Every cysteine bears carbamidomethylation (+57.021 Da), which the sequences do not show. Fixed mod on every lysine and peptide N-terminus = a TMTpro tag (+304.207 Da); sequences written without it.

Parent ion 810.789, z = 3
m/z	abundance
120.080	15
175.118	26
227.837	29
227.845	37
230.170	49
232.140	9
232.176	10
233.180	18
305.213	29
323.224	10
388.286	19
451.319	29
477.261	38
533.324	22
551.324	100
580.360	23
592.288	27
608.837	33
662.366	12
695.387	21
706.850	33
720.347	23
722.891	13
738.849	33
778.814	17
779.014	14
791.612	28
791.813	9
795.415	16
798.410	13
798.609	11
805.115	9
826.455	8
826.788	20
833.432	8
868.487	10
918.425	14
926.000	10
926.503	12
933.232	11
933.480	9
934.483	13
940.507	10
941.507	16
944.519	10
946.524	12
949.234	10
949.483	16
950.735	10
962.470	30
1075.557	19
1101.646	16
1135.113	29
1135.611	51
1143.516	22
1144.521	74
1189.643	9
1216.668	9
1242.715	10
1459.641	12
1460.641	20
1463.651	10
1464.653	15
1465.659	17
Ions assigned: 451.319 y1 +K | 580.360 y2 +E | 695.387 y3 +D | 1242.715 y5 +KD | 477.261 b2 +GD | 592.288 b3 +D | 720.347 b4 +Q | 833.432 b5 +L | 962.470 b6 +E | 1075.557 b7 +L | 868.487 b10(2+) +IKD | 926.000 b11(2+) +D | 934.483 a6 | 805.115 prec-NH3(3+) | 305.213 intact tag | 926.503 b11(2+) 13C
Rank 1: GDDQLELIKDDEK 99%
Chemical formula: C87[13C]21H179N19[15N]6O36
Monoisotopic mass: 2429.3471 Da
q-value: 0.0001

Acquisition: The origin of the sample is Homo sapiens. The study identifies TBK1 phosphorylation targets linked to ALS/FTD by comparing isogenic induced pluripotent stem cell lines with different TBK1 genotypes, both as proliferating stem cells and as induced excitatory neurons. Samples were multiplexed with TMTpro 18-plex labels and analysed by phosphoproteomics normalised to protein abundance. The digesting enzyme was trypsin. Note that fragmentation was by HCD.